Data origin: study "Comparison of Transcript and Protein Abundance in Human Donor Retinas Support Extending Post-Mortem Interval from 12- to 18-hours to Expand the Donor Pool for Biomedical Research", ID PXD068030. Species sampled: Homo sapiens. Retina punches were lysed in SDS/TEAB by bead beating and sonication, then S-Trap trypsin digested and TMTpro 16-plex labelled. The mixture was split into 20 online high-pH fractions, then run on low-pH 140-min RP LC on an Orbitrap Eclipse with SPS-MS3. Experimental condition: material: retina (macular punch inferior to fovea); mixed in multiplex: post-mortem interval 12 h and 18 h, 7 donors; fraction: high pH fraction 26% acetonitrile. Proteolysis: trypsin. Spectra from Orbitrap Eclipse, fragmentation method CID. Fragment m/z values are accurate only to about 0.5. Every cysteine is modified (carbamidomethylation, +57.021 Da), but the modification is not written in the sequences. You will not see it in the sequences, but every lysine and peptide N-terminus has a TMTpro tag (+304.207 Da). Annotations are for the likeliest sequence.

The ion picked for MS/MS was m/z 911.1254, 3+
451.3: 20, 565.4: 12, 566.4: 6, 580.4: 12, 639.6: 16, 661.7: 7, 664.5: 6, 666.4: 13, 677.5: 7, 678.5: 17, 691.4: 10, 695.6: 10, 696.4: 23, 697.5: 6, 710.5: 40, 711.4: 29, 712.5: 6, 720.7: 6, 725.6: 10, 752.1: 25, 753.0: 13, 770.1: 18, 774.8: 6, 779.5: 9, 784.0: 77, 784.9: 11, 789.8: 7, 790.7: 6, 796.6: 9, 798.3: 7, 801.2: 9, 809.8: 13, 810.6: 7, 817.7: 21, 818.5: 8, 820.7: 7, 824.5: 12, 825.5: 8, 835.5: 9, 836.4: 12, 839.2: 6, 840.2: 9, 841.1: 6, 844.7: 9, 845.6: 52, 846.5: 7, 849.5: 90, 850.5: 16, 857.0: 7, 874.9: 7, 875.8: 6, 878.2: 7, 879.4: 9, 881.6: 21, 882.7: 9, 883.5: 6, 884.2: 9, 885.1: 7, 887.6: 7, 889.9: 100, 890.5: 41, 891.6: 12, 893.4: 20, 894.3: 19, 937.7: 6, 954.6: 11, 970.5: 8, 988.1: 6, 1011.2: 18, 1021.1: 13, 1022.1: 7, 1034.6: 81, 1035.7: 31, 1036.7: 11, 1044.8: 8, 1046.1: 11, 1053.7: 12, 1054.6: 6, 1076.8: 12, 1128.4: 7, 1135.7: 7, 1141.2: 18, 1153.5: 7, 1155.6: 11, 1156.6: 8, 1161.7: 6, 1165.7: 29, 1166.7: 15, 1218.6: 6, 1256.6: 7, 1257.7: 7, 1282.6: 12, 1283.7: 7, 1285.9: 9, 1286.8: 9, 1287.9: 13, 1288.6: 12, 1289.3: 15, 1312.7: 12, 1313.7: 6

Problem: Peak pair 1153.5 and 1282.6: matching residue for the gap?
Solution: A residue mass of 129.0, that of glutamate (E), matches the observed gap of 129.1.

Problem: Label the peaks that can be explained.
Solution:
- y1, 451.3
- y2, 580.4
- b4, 691.4
- b10++, 710.5
- y9++, 725.6
- b11++, 784.0
- y4, 824.5
- y4 M+1, 825.5
- b12++, 849.5
- y5, 937.7
- b14++, 954.6
- b15++, 1011.2
- y14++, 1021.1
- y6, 1034.6
- y6 M+1, 1035.7
- b16++, 1076.8
- b17++, 1141.2
- b8, 1153.5
- y7, 1165.7
- y7 M+1, 1166.7
- b9, 1282.6
- b9 M+1, 1283.7
- y8, 1312.7
- y8 M+1, 1313.7

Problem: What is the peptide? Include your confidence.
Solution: GDVDM[Oxidation]SEVEHFMPILMEK
Estimated probability: 99%
Alternative assignments: -

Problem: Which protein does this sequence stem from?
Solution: AP-1 complex subunit mu-1 (AP1M1, Q9BXS5), residues 23 to 40.

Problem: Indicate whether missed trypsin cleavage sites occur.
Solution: Missed sites: 0.